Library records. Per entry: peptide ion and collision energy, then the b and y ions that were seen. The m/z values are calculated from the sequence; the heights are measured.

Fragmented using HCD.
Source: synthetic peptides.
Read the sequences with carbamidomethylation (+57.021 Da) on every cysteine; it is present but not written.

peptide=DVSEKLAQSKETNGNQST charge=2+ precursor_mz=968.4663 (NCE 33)
215.10 ... 78 = b2+
302.13 ... 54 = b3+
335.16 ... 24 = y3+
431.18 ... 61 = b4+
559.27 ... 36 = b5+
672.36 ... 100 = b6+
743.39 ... 75 = b7+
801.39 ... 40 = b15++
865.42 ... 33 = b16++
871.45 ... 50 = b8+
908.94 ... 32 = b17++
978.45 ... 22 = y9+
1065.48 ... 40 = y10+
1264.58 ... 50 = y12+
1377.66 ... 28 = y13+

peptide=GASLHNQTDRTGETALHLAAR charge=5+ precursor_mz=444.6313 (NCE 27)
129.07 ... 54 = b2+
175.12 ... 14 = y1+
215.64 ... 3 = y4++
216.10 ... 5 = b3+
246.16 ... 7 = y2+
284.17 ... 66 = y5++
290.65 ... 2 = b6++
317.19 ... 62 = y3+
340.71 ... 14 = y6++
376.23 ... 6 = y7++
426.76 ... 14 = y8++
430.28 ... 100 = y4+
432.58 ... 12 = y12+++
466.24 ... 1 = b5+
470.92 ... 19 = y13+++
504.60 ... 38 = y14+++
547.29 ... 22 = y15+++
567.34 ... 42 = y5+
570.31 ... 5 = y11++
580.28 ... 8 = b6+
585.30 ... 81 = y16+++
597.29 ... 3 = b17+++
630.99 ... 91 = y17+++
634.99 ... 3 = b18+++
648.36 ... 2 = y12++
680.42 ... 4 = y6+
684.32 ... 2 = b13++
756.40 ... 5 = y14++
820.43 ... 4 = y15++
877.45 ... 5 = y16++

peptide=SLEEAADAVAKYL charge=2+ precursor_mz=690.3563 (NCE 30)
132.10 ... 39 = y1+
201.12 ... 100 = b2+
295.17 ... 52 = y2+
330.17 ... 40 = b3+
423.26 ... 47 = y3+
459.21 ... 17 = b4+
494.30 ... 41 = y4+
530.25 ... 16 = b5+
593.37 ... 7 = y5+
601.28 ... 10 = b6+
664.40 ... 19 = y6+
716.31 ... 11 = b7+
779.43 ... 21 = y7+
787.35 ... 23 = b8+
850.47 ... 37 = y8+
886.42 ... 22 = b9+
921.50 ... 29 = y9+
957.45 ... 10 = b10+
1050.55 ... 26 = y10+
1179.59 ... 33 = y11+

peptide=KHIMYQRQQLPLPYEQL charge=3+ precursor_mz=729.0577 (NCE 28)
132.10 ... 7 = y1+
260.16 ... 13 = y2+
266.16 ... 5 = b2+
379.25 ... 3 = b3+
510.29 ... 2 = b4+
607.32 ... 11 = b9++
649.32 ... 15 = y5+
663.86 ... 30 = b10++
712.39 ... 22 = b11++
768.93 ... 100 = b12++
817.45 ... 7 = b13++
859.46 ... 3 = y7+
898.99 ... 25 = b14++
963.51 ... 27 = b15++
1027.54 ... 11 = b16++
1029.04 ... 3 = y16++

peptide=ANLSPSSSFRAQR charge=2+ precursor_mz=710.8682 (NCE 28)
175.12 ... 83 = y1+
186.09 ... 100 = b2+
299.17 ... 57 = b3+
303.18 ... 11 = y2+
374.21 ... 30 = y3+
386.20 ... 58 = b4+
426.23 ... 11 = y7++
518.27 ... 89 = y9++
561.79 ... 53 = y10++
618.33 ... 47 = y11++
675.35 ... 15 = y12++
744.35 ... 11 = b8+
1035.53 ... 73 = y9+
1122.57 ... 14 = y10+
1246.62 ... 72 = b12+

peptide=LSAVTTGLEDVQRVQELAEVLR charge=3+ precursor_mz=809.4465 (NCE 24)
175.12 ... 4 = y1+
201.12 ... 10 = b2+
272.16 ... 16 = b3+
288.20 ... 1 = y2+
371.23 ... 19 = b4+
387.27 ... 1 = y3+
472.28 ... 7 = b5+
516.31 ... 3 = y4+
573.32 ... 4 = b6+
587.35 ... 3 = y5+
606.86 ... 6 = y10++
630.35 ... 3 = b7+
670.89 ... 4 = y11++
685.87 ... 5 = b13++
700.44 ... 3 = y6+
720.42 ... 3 = y12++
735.40 ... 5 = b14++
743.43 ... 5 = b8+
777.93 ... 10 = y13++
799.43 ... 3 = b15++
829.48 ... 4 = y7+
842.45 ... 25 = y14++
863.95 ... 4 = b16++
872.47 ... 2 = b9+
899.00 ... 13 = y15++
927.51 ... 49 = y16++
957.54 ... 6 = y8+
978.03 ... 46 = y17++
987.50 ... 3 = b10+
1020.53 ... 3 = b19++
1028.56 ... 100 = y18++
1078.09 ... 15 = y19++
1113.61 ... 18 = y20++
1126.61 ... 2 = b21++
1157.12 ... 10 = y21++

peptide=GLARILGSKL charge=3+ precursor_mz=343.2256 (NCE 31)
132.10 ... 29 = y1+
171.11 ... 36 = b2+
199.63 ... 5 = b4++
242.15 ... 3 = b3+
256.17 ... 4 = b5++
260.20 ... 43 = y2+
341.22 ... 35 = b7++
347.23 ... 9 = y3+
398.25 ... 76 = b4+
404.25 ... 44 = y4+
429.28 ... 49 = y8++
511.34 ... 100 = b5+
517.33 ... 11 = y5+
624.42 ... 3 = b6+
630.42 ... 4 = y6+
681.44 ... 5 = b7+

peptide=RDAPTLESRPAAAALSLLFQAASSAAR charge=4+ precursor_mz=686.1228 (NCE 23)
175.12 ... 10 = y1+
246.16 ... 12 = y2+
271.14 ... 3 = b5++
317.19 ... 18 = y3+
381.20 ... 10 = y8++
404.23 ... 27 = y4+
454.73 ... 21 = y9++
469.92 ... 7 = b14+++
491.26 ... 49 = y5+
507.61 ... 8 = b15+++
511.27 ... 9 = y10++
513.77 ... 2 = b9++
536.62 ... 24 = b16+++
562.29 ... 86 = y6+
562.30 ... 86 = b10++
567.82 ... 2 = y11++
574.32 ... 15 = b17+++
612.01 ... 73 = b18+++
633.33 ... 88 = y7+
633.33 ... 88 = b12++
654.36 ... 3 = b6+
661.03 ... 35 = b19+++
668.85 ... 11 = b13++
703.39 ... 2 = y14++
703.72 ... 6 = b20+++
704.37 ... 30 = b14++
727.40 ... 90 = b21+++
751.08 ... 19 = b22+++
760.91 ... 23 = b15++
761.39 ... 75 = y8+
774.43 ... 4 = y16++
780.09 ... 7 = b23+++
783.40 ... 3 = b7+
804.43 ... 43 = b16++
860.97 ... 92 = b17++
862.46 ... 10 = y26+++
908.46 ... 64 = y9+
917.51 ... 100 = b18++
991.05 ... 30 = b19++
1021.54 ... 15 = y10+
1055.08 ... 4 = b20++
1090.59 ... 2 = b21++

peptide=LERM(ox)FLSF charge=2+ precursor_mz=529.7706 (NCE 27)
166.09 ... 54 = y1+
243.13 ... 4 = b2+
253.12 ... 90 = y2+
347.17 ... 11 = b5++
366.20 ... 3 = y3+
399.24 ... 3 = b3+
403.72 ... 10 = b6++
447.23 ... 27 = b7++
546.27 ... 4 = b4+
693.34 ... 38 = b5+
806.42 ... 100 = b6+
816.41 ... 9 = y6+
893.45 ... 45 = b7+
945.45 ... 5 = y7+

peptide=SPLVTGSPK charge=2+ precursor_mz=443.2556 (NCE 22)
185.09 ... 42 = b2+
244.17 ... 10 = y2+
294.67 ... 1 = y6++
298.18 ... 47 = b3+
331.20 ... 3 = y3+
351.21 ... 13 = y7++
388.22 ... 16 = y4+
397.24 ... 29 = b4+
399.74 ... 100 = y8++
489.27 ... 86 = y5+
498.29 ... 7 = b5+
555.31 ... 1 = b6+
588.34 ... 63 = y6+
642.35 ... 2 = b7+
701.42 ... 51 = y7+
739.40 ... 1 = b8+
798.47 ... 2 = y8+

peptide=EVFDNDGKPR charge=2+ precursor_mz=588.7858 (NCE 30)
175.12 ... 8 = y1+
229.12 ... 37 = b2+
272.17 ... 57 = y2+
286.66 ... 1 = y5++
343.68 ... 15 = y6++
376.19 ... 3 = b3+
400.27 ... 4 = y3+
401.20 ... 15 = y7++
457.29 ... 37 = y4+
474.73 ... 100 = y8++
491.21 ... 3 = b4+
524.26 ... 15 = y9++
572.32 ... 20 = y5+
605.26 ... 1 = b5+
686.36 ... 36 = y6+
720.28 ... 1 = b6+
801.38 ... 55 = y7+
905.40 ... 1 = b8+
948.45 ... 93 = y8+
1002.45 ... 2 = b9+

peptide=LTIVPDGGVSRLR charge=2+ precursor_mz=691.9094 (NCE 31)
175.12 ... 13 = y1+
215.14 ... 24 = b2+
288.20 ... 3 = y2+
328.22 ... 25 = b3+
372.73 ... 100 = y7++
427.29 ... 14 = b4+
430.24 ... 1 = y8++
444.30 ... 1 = y3+
478.77 ... 54 = y9++
528.30 ... 19 = y10++
531.34 ... 2 = y4+
584.84 ... 12 = y11++
630.40 ... 1 = y5+
635.37 ... 9 = y12++
639.37 ... 4 = b6+
744.45 ... 29 = y7+
859.47 ... 3 = y8+
939.51 ... 32 = b10+
956.53 ... 49 = y9+
1055.60 ... 18 = y10+
1095.62 ... 2 = b11+
1168.68 ... 2 = y11+
1208.70 ... 3 = b12+

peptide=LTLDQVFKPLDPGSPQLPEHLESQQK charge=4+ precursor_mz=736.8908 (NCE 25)
147.11 ... 5 = y1+
215.14 ... 49 = b2+
275.17 ... 3 = y2+
443.25 ... 13 = b4+
478.58 ... 16 = y12+++
490.26 ... 3 = y4+
548.28 ... 16 = y9++
558.95 ... 73 = y15+++
571.31 ... 9 = b5+
597.30 ... 9 = y16+++
619.30 ... 5 = y5+
635.86 ... 14 = b11++
667.34 ... 29 = y18+++
670.38 ... 19 = b6+
710.04 ... 17 = y19+++
717.37 ... 46 = y12++
732.39 ... 40 = y6+
759.06 ... 35 = y20+++
760.89 ... 11 = y13++
789.40 ... 18 = y14++
792.08 ... 19 = y21+++
817.45 ... 7 = b7+
834.77 ... 24 = y22+++
837.93 ... 100 = y15++
873.11 ... 52 = y23+++
895.44 ... 16 = y16++
910.81 ... 62 = y24+++
944.49 ... 31 = y25+++
998.49 ... 5 = y8+
1000.51 ... 26 = y18++
1095.54 ... 16 = y9+
1270.70 ... 15 = b11+

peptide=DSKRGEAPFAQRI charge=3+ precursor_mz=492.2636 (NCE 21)
203.07 ... 6 = b2+
337.17 ... 5 = b6++
366.21 ... 100 = y6++
372.69 ... 29 = b7++
401.73 ... 9 = y7++
416.26 ... 9 = y3+
421.21 ... 33 = b8++
487.30 ... 49 = y4+
494.75 ... 38 = b9++
530.26 ... 12 = b10++
572.81 ... 6 = y10++
594.29 ... 7 = b11++
634.37 ... 27 = y5+
636.86 ... 5 = y11++
673.33 ... 5 = b6+
731.42 ... 35 = y6+
744.36 ... 47 = b7+